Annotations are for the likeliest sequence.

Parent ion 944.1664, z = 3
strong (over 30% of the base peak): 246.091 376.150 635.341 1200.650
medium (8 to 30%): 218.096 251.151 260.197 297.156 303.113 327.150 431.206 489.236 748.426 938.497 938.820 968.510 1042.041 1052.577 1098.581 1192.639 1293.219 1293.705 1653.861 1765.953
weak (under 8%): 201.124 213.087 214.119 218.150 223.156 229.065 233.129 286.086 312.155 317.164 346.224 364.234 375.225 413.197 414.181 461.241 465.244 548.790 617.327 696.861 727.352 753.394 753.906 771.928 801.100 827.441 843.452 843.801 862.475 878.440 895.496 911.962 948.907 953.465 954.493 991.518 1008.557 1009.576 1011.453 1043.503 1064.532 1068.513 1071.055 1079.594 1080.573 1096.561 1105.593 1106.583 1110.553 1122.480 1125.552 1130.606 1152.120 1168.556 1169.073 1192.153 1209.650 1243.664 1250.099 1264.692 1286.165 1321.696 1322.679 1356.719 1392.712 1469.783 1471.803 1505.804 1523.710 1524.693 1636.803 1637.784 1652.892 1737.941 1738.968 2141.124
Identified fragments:
* 260.197 = y2 +LK
* 375.225 = y3 +D
* 635.341 = y5 +PY
* 748.426 = y6 +L
* 895.496 = y7 +F
* 1052.577 = y18 2+
* 1152.120 = y20 2+ +AQ
* 1200.650 = y21 2+ +P
* 1264.692 = y22 2+ +K
* 1293.219 = y23 2+ +G
* 862.475 = y23 3+
* 246.091 = b2 +NM
* 303.113 = b3 +G
* 431.206 = b4 +K
* 727.352 = b7 +PAQ
* 911.962 = b17 2+
* 968.510 = b18 2+ +L
* 1042.041 = b19 2+ +F
* 1098.581 = b20 2+ +L
* 1286.165 = b23 2+ +PYD
* 617.327 = y5-H2O
* 229.065 = b2-NH3
* 286.086 = b3-NH3
* 413.197 = b4-H2O
* 414.181 = b4-NH3
* 991.518 = b10-NH3
* 218.096 = a2
* 938.497 = prec-NH3 3+
* 201.124 = LS internal
* 297.156 = PAQ internal
* 317.164 = MGK internal
* 376.150 = PYD internal
* 461.241 = EALF internal
* 465.244 = PAQPA internal
* 489.236 = LPYD internal
Proposed peptide: NMGKPAQPALSREELEALFLPYDLK (secure, 99%)
Elemental formula: C128H204N32O38S
Monoisotopic mass: 2829.4735 Da
Explained intensity: 56%
Protein match: RNA cytidine acetyltransferase (NAT10, Q9H0A0)
Residues: 799-823
Observed mass: 2829.477 Da
Residues the ladder does not order: N1-M2, A6-Q7, P8-A17, P21-Y22, L24-K25

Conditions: The sample under study is from Homo sapiens. Sample conditions: method: label-free. Digestion: trypsin. These are HCD spectra.